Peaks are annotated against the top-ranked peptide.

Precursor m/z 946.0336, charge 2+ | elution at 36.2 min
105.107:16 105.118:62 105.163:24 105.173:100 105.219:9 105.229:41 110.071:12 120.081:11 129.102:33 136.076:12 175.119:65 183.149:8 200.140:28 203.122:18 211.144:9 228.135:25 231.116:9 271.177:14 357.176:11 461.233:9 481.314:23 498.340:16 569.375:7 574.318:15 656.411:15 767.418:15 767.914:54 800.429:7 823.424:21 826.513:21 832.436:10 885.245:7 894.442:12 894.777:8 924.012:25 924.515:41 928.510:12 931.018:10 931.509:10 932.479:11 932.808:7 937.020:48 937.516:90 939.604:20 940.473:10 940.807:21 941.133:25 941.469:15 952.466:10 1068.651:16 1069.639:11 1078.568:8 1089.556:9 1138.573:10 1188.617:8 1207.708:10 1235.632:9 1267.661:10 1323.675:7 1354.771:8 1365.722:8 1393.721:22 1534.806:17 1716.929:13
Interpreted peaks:
m/z 175.119: y1 +R
m/z 498.340: y4 +PIL
m/z 569.375: y5 +A
m/z 656.411: y6 +S
m/z 826.513: y8 +GL
m/z 939.604: y9 +L
m/z 1068.651: y10 +E
m/z 231.116: b2 +MV
m/z 823.424: b7
m/z 952.466: b8 +E
m/z 1235.632: b11 +LGL
m/z 1393.721: b13 +SA
m/z 1716.929: b16 +PIL
m/z 271.177: y2-NH3
m/z 481.314: y4-NH3
m/z 1207.708: y11-NH3
m/z 1354.771: y12-NH3
m/z 203.122: a2
m/z 1365.722: a13
m/z 937.020: p-H2O++
m/z 937.516: p-NH3++
m/z 120.081: imm(F)
Candidate: MVSTTFRELGLSAPILR (99%)
Matched intensity: 37%
Protein: DEAD-box ATP-dependent RNA helicase RhpA (Amuc_0015, B2UL73)
Species: Akkermansia muciniphila
Stretches of unproven order: M1-V2, S3-R7, G10-L11, P14-L16

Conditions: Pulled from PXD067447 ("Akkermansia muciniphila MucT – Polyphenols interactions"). In terms of species, the sample is from Akkermansia muciniphila ATCC BAA-835. Experimental condition: strain: MucT (ATCC BAA-835); material: cells; medium: basal medium; treatment: vehicle control; time: 12 h. Protease: trypsin. The mass spectrometer used was Orbitrap Exploris 480, with HCD as the fragmentation method.